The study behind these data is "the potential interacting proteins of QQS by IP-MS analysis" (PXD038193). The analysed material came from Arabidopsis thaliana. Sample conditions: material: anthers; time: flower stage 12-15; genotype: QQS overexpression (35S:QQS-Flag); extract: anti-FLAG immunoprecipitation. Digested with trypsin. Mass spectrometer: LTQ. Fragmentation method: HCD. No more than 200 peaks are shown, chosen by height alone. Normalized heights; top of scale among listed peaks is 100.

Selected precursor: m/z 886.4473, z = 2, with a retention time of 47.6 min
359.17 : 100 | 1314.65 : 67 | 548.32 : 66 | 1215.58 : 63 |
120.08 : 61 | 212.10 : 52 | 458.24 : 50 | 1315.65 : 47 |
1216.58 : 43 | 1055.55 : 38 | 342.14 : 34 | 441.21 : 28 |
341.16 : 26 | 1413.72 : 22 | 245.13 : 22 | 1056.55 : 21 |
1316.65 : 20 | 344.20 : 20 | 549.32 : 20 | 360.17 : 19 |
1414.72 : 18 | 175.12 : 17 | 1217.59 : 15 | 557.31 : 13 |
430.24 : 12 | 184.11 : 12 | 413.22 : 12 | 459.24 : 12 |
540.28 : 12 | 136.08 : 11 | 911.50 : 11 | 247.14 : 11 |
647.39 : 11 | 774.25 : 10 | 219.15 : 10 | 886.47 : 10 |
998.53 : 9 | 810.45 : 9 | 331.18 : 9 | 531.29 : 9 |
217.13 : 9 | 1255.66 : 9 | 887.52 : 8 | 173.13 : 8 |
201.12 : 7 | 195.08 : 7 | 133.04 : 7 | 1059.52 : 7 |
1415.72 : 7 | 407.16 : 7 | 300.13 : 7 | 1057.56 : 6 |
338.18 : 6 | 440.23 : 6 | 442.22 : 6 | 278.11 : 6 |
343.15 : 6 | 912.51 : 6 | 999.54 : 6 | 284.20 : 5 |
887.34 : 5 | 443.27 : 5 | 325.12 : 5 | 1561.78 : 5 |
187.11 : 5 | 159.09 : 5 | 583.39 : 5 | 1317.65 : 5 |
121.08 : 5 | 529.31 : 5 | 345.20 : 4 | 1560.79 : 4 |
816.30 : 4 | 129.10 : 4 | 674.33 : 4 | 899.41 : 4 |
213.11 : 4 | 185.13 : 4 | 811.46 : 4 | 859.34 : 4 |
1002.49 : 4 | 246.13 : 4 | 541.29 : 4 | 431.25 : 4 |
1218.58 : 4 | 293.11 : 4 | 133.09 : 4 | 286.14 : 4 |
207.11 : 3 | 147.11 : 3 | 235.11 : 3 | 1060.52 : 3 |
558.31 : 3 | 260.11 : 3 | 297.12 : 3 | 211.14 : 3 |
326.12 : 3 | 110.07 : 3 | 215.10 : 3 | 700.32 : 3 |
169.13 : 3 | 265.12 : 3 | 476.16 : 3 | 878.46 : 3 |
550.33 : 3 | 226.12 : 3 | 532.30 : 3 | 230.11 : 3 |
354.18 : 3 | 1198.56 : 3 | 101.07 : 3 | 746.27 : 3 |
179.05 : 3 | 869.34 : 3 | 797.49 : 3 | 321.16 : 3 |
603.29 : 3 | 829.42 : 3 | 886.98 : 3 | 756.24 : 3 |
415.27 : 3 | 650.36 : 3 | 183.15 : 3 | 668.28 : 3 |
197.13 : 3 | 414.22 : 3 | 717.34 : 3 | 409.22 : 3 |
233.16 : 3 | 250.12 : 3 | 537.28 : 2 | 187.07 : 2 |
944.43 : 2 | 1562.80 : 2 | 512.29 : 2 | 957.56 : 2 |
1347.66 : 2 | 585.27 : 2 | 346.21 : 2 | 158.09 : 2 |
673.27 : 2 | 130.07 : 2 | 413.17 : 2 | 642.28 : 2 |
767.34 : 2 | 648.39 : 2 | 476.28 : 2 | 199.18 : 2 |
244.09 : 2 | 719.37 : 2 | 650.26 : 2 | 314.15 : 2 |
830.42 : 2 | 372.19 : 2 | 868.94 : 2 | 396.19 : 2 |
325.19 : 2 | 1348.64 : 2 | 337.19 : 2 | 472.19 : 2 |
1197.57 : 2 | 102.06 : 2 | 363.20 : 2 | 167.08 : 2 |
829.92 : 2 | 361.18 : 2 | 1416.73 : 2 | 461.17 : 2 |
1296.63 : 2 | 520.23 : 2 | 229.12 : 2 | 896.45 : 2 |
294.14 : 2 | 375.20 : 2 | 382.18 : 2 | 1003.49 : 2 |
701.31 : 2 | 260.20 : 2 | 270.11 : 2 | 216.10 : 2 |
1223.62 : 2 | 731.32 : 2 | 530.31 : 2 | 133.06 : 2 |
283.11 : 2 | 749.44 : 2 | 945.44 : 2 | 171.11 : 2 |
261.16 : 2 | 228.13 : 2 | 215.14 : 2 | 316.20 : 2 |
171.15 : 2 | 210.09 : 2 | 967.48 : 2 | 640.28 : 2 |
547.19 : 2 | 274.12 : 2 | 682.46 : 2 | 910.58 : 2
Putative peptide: NPFVVC[Carbamidomethyl]GSTYVPIYR
Probability: 99%
Modifications: carbamidomethylation on C6 | Chemical formula: C82H122N20O22S | Monoisotopic mass: 1770.8763 Da | Matched intensity: 76% | Bond coverage: 13 of 14 | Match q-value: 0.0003 | Observed mass: 1770.880 Da
Annotated peaks: b3 at 359.17; y11 at 1314.65; y4 at 548.32; y10 at 1215.58; immonium F at 120.08; b2 at 212.10; b4 at 458.24; y11 iso1 at 1315.65; y10 iso1 at 1216.58; y9 at 1055.55; b3-NH3 at 342.14; b4-NH3 at 441.21; b3-H2O at 341.16; y12 at 1413.72; internal PF at 245.13; y9 iso1 at 1056.55; y11 iso2 at 1316.65; internal PFV at 344.20; y4 iso1 at 549.32; b3 iso1 at 360.17; y12 iso1 at 1414.72; y1 at 175.12; y10 iso2 at 1217.59; b5 at 557.31; a4 at 430.24; a2 at 184.11; b4 iso1 at 459.24; b5-NH3 at 540.28; immonium Y at 136.08; y7 at 911.50; internal FV at 247.14; y5 at 647.39; internal FV-CO at 219.15; y8 at 998.53; y6 at 810.45; a3 at 331.18; y4-NH3 at 531.29; internal PF-CO at 217.13; b2-NH3 at 195.08; immonium C(cam) at 133.04; y12 iso2 at 1415.72; y9 iso2 at 1057.56; y2 at 338.18; b4-H2O at 440.23; b4-NH3 iso1 at 442.22; b3-NH3 iso1 at 343.15; y8 iso1 at 999.54; y13 iso1 at 1561.78; y11 iso3 at 1317.65; immonium F iso1 at 121.08; a5 at 529.31; internal PFV iso1 at 345.20; y13 at 1560.79; b2 iso1 at 213.11; y6 iso1 at 811.46; internal PF iso1 at 246.13; b5-NH3 iso1 at 541.29; a4 iso1 at 431.25; b5 iso1 at 558.31; internal VC[Carbamidomethyl] at 260.11; internal PI at 211.14; b6-NH3 at 700.32; internal VP-CO at 169.13; internal TY at 265.12; y4-NH3 iso1 at 532.30; y10-NH3 at 1198.56; y2-NH3 at 321.16; y14++ at 829.42; internal PI-CO at 183.15; internal VP at 197.13; b6 at 717.34; b9-H2O at 944.43; y13 iso2 at 1562.80; internal FVV at 346.21; y1-NH3 at 158.09; y5 iso1 at 648.39; y14++ iso2 at 830.42; y10-H2O at 1197.57; y14++ iso1 at 829.92; y12 iso3 at 1416.73; y11-H2O at 1296.63; y4-H2O at 530.31; b9-H2O iso1 at 945.44